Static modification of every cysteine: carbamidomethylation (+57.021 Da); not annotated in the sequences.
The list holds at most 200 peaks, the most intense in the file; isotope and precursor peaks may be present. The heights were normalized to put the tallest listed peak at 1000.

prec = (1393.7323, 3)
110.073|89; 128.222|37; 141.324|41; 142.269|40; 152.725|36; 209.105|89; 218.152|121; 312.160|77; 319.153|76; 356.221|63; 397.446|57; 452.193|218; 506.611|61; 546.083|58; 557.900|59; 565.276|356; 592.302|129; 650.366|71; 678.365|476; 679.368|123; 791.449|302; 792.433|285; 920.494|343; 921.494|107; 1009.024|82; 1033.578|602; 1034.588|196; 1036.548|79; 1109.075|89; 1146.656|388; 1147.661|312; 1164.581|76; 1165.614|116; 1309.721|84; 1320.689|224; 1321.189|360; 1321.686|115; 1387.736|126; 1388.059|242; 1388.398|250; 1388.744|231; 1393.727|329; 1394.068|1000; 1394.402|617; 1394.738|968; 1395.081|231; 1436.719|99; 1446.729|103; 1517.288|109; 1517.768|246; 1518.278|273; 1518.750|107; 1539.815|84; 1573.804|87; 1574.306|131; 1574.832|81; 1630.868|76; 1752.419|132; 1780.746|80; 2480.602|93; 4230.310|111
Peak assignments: 110.073 imm H, 209.105 b2, 218.152 y2, 312.160 internal PVD, 319.153 b3-H2O, 356.221 internal ILE, 452.193 b4, 565.276 b5, 592.302 y6, 650.366 a6, 678.365 b6, 679.368 b6 iso1, 791.449 b7, 792.433 y8, 920.494 b8, 921.494 b8 iso1, 1033.578 b9, 1034.588 b9 iso1, 1036.548 y10, 1146.656 b10, 1147.661 b10 iso1, 1164.581 y11, 1309.721 b11, 1320.689 y26^2+, 1321.189 y26^2+ iso1, 1321.686 y26^2+ iso2, 1387.736 precursor-H2O^3+, 1388.059 precursor-H2O^3+ iso1, 1388.398 precursor-H2O^3+ iso2, 1388.744 precursor-H2O^3+ iso3, 1393.727 precursor^3+, 1394.068 precursor^3+ iso1, 1394.402 precursor^3+ iso2, 1394.738 precursor^3+ iso3, 1517.288 y29^2+, 1539.815 b13, 1573.804 y30^2+, 1574.306 y30^2+ iso1
Proposed peptide: HAQDLILEIIYTEPVDLSLGTLGEISGHQLMSLSTADAK
Match confidence: 90%
Elemental formula: C184H300N46O62S; Share of listed intensity explained: 80%; Neutral mass: 4178.175 Da

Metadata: This one is from Homo sapiens. The sample was digested using trypsin. Acquired with HCD fragmentation.